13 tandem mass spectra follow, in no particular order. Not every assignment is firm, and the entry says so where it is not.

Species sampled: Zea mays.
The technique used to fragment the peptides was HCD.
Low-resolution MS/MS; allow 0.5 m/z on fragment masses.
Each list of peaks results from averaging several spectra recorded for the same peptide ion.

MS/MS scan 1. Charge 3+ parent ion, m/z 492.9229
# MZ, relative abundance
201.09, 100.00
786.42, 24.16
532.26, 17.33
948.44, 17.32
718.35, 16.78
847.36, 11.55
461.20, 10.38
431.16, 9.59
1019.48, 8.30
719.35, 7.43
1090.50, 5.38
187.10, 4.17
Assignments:
a2	201.09
y4	461.20
y5	532.26
y7	718.35
y7+i	719.35
y8	847.36
y9	948.44
y10	1019.48
y11	1090.50
Best candidate: DLSAAATESVAADKK
How sure: 99%
Competing matches: none found

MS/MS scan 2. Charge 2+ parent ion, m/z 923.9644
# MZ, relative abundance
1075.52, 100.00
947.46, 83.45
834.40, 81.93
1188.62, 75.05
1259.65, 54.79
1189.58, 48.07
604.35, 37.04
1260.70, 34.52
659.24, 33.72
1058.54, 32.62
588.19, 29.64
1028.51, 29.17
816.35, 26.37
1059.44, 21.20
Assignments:
b6	588.19
y5	604.35
b7	659.24
y7-18 or y14^2	816.35
y7	834.40
y8	947.46
y9-17	1058.54
y9-17+i	1059.44
y9	1075.52
y10	1188.62
y10+i	1189.58
y11	1259.65
y11+i	1260.70
Best candidate: AGSEDQALQITELIC[+57.0215]AK
How sure: 90%
Competing matches: none found

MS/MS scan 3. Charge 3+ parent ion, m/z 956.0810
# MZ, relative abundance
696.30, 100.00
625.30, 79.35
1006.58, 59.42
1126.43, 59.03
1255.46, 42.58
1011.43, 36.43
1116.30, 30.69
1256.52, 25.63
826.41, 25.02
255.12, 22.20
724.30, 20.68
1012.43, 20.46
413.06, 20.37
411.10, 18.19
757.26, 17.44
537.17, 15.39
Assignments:
y2-17	255.12
a4	411.10
y8^2	413.06
y5-17 or b5-17	537.17
y6	625.30
y7	696.30
b7-18	724.30
y15^2	757.26
y20^2	1006.58
y10	1011.43
y10+i	1012.43
y11	1126.43
y12	1255.46
y12+i	1256.52
Best candidate: FAGYDTSIPASEDDAAEDDAEAANPAPR
How sure: 90%
Competing matches: none found

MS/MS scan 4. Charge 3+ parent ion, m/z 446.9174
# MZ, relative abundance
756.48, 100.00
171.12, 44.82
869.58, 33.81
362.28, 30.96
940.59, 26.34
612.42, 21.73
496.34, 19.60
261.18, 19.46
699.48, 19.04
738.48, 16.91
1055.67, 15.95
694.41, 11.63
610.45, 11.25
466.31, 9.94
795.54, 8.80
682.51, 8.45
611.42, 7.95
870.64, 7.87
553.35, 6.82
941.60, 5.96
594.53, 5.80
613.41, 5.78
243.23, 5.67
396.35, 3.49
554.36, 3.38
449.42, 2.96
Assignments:
b2	171.12
y2-18	243.23
y2	261.18
y3	362.28
y5-18	594.53
y5	612.42
y5+i	613.41
y6-17	682.51
y6	699.48
y7-18	738.48
y7	756.48
y8	869.58
y8+i	870.64
y9	940.59
y9+i	941.60
y10	1055.67
Best candidate: AVLDALGSHLTNK
How sure: 99%
Competing matches: none found

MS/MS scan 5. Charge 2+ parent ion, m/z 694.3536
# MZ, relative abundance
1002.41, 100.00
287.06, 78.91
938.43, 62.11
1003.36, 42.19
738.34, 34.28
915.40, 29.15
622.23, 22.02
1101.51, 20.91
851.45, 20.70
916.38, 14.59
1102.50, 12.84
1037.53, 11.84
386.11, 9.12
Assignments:
b3	287.06
b4	386.11
y8	915.40
y8+i	916.38
y9	1002.41
y9+i	1003.36
y10	1101.51
y10+i	1102.50
Best candidate: ANTVSLGNHLM[+15.9949]SK
How sure: 90%
Competing matches: none found

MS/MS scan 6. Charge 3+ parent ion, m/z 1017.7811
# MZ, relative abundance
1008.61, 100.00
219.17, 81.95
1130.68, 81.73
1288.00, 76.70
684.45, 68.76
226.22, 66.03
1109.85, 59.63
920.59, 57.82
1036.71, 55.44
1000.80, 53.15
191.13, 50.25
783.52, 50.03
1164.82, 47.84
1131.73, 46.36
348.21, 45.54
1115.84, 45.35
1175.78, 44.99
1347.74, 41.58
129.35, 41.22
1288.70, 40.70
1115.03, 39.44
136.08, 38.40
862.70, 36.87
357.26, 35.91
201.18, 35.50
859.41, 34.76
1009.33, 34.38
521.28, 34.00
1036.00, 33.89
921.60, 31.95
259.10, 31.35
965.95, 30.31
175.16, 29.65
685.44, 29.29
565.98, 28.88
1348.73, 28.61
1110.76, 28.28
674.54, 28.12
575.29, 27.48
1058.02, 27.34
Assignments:
imm. Y	136.08
y1	175.16
a2	191.13
b2-18	201.18
b2	219.17
b3	348.21
y5	521.28
y10^2	565.98
y12^2	674.54
y6	684.45
y6+i	685.44
y7	783.52
y22^3	859.41
y8	920.59
y8+i	921.60
y18^2	1036.71
y19^2	1109.85
y10	1130.68
y10+i	1131.73
y20^2	1175.78
y22^2	1288.00
y12	1347.74
y12+i	1348.73
Best candidate: FAEEPQMFAFEFN[+0.9840]DGC[+57.0215]PIHVYASTSR
How sure: 80%
Competing matches: FAEEPQ[+0.9840]MFAFEFNDGC[+57.0215]PIHVYASTSR, 20%

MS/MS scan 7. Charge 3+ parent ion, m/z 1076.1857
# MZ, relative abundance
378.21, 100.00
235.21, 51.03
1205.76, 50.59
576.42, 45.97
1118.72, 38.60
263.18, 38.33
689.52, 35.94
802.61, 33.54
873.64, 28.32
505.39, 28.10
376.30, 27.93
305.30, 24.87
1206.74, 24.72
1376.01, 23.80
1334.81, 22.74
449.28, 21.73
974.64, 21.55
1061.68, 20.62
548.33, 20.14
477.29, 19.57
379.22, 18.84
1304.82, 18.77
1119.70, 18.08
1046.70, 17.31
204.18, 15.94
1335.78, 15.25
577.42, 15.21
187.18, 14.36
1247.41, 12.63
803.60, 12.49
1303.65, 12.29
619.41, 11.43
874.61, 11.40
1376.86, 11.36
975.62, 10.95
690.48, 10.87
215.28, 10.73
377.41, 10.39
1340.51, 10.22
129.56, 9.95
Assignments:
y2-17	187.18
y2	204.18
a2	235.21
b2	263.18
y3	305.30
y4	376.30
b3	378.21
b3+i	379.22
a4	449.28
b4	477.29
y5	505.39
b5	548.33
y6	576.42
y6+i	577.42
b6	619.41
y7	689.52
y7+i	690.48
y8	802.61
y8+i	803.60
y9	873.64
y9+i	874.61
y10	974.64
y10+i	975.62
y11	1061.68
y12	1118.72
y12+i	1119.70
y13	1205.76
y13+i	1206.74
y24^2	1247.41
y25^2	1304.82
y14	1334.81
y14+i	1335.78
y26^2	1340.51
y27^2	1376.01
Best candidate: DFDVAADGFVVHTFEELESGSTALLAEATGK
How sure: 99%
Competing matches: none found

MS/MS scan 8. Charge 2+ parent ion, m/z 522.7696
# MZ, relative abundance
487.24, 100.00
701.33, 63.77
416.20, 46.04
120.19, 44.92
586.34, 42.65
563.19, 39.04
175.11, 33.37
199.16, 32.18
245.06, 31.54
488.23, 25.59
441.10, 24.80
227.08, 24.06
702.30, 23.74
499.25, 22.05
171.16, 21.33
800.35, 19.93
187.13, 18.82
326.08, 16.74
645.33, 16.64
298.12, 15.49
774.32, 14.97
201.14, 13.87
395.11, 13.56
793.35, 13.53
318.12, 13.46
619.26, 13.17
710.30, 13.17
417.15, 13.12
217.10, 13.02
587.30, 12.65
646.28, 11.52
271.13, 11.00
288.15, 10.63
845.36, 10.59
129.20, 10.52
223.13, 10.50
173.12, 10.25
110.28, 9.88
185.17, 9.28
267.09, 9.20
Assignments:
y1	175.11
a2	217.10
b2-18	227.08
b2	245.06
y2-17	271.13
y2	288.15
b3-18	326.08
y4	416.20
y4+i	417.15
b4-18	441.10
y5	487.24
y5+i	488.23
y6	586.34
y6+i	587.30
y7	701.33
y7+i	702.30
y8	800.35
Best candidate: EDVDVAGALR
How sure: 99%
Competing matches: none found

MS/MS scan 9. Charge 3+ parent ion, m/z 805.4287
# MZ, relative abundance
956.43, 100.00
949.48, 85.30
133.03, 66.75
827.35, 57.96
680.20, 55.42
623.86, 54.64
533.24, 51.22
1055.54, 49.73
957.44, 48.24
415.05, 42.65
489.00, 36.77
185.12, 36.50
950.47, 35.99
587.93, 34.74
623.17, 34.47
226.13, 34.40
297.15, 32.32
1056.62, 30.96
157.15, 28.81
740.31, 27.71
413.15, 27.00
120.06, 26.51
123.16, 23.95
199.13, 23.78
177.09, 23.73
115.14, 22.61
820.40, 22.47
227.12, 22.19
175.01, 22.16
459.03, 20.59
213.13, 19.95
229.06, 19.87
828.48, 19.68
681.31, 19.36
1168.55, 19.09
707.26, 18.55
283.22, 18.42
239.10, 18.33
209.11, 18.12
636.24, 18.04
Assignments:
imm. F	120.06
a2 or y1-18	157.15
y1	175.01
b2	185.12
y4^2	239.10
y5	533.24
b12^2	623.86
b6	636.24
y6 or b13^2	680.20
b7	707.26
b8	820.40
y7	827.35
y7+i	828.48
b9	949.48
b9+i	950.47
y8	956.43
y8+i	957.44
y9	1055.54
y9+i	1056.62
y10	1168.55
Best candidate: AIVNTHAIEPQ[+0.9840]ALVEFFGTLSR
How sure: 98%
Competing matches: none found

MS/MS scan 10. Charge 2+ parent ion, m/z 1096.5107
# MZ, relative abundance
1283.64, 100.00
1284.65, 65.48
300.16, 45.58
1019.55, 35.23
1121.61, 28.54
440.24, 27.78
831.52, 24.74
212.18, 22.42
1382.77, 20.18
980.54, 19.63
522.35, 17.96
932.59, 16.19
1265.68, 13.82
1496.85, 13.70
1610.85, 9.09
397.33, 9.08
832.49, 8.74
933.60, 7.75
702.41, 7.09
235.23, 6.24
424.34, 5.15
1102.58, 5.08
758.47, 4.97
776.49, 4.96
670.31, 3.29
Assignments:
b3	300.16
a5	440.24
y7	831.52
y7+i	832.49
y8	932.59
y8+i	933.60
y9	1019.55
y10-18	1102.58
y11-18	1265.68
y11	1283.64
y11+i	1284.65
y12	1382.77
y13	1496.85
y14	1610.85
Best candidate: ADIAPNNNVYTSTYSFASEK
How sure: 90%
Competing matches: none found

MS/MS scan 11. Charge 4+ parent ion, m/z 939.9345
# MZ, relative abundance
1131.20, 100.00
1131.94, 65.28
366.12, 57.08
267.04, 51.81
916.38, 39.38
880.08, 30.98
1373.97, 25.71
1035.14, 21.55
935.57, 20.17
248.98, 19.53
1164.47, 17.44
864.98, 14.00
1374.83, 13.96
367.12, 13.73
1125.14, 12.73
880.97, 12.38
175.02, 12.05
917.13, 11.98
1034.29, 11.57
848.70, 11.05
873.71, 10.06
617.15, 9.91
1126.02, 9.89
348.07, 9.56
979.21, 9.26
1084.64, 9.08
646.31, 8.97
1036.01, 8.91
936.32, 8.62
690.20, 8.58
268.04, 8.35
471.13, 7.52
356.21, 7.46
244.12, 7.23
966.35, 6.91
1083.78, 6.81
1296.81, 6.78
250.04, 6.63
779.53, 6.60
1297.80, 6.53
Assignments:
y1	175.02
b2-18	248.98
b2	267.04
b3-18	348.07
b3	366.12
b3+i	367.12
y5	617.15
y25^3	916.38
prec-18^4	935.57
y16^2	966.35
y17^2	1035.14
y18^2	1084.64
y31^3	1131.20
y19-18^2	1131.94
b11	1164.47
y25^2	1373.97
Best candidate: EHVPEEDSSPGPGTGLVHGDYRPDN[+0.9840]LVFHPTEDR
How sure: 90%
Competing matches: none found

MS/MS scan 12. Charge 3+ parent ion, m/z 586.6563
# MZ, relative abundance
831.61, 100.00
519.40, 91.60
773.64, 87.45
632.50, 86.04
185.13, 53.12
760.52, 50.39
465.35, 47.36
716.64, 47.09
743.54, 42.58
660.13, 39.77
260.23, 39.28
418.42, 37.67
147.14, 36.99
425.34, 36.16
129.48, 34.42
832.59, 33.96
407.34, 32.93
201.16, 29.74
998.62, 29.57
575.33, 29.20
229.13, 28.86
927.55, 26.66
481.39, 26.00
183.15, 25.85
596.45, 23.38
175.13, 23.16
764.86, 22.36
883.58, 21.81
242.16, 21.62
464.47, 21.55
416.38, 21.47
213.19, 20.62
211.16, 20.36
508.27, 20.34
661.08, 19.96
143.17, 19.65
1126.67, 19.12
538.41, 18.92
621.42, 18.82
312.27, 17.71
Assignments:
y1	147.14
a2	185.13
b2	213.19
y2	260.23
y8^2	416.38
y4	418.42
b8^2	464.47
y5	519.40
b5	596.45
y6	632.50
y12^2	660.13
y13^2	716.64
y7-17	743.54
y7	760.52
y14^2	773.64
y8	831.61
y8+i	832.59
b8	927.55
b9	998.62
b10	1126.67
Best candidate: DPNLRPSFAQLTSALK
How sure: 99%
Competing matches: none found

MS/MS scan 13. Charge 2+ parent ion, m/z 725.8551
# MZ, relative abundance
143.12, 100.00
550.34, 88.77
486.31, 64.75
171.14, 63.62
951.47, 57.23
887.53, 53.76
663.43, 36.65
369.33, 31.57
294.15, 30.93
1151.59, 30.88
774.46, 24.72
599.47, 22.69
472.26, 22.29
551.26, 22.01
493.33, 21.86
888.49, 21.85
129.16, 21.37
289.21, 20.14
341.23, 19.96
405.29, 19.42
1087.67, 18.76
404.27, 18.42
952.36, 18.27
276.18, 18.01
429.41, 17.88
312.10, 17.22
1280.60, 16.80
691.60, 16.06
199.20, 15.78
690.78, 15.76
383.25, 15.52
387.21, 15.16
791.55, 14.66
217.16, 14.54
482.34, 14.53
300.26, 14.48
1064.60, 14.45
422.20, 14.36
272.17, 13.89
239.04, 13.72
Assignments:
y1-18	129.16
a2	143.12
b2	171.14
a3	272.17
y2-18	276.18
y2	294.15
b3	300.26
b4-18	369.33
b4	387.21
y3-18	404.27
y3-17	405.29
y3	422.20
a5	472.26
b5-18	482.34
y4	493.33
y5	550.34
y5+i	551.26
y6	663.43
y7-17	774.46
y7	791.55
y8	951.47
y8+i	952.36
y9	1064.60
y10	1151.59
y11	1280.60
Best candidate: AVESLC[+57.0215]QIGAQM[+15.9949]K
How sure: 99%
Competing matches: none found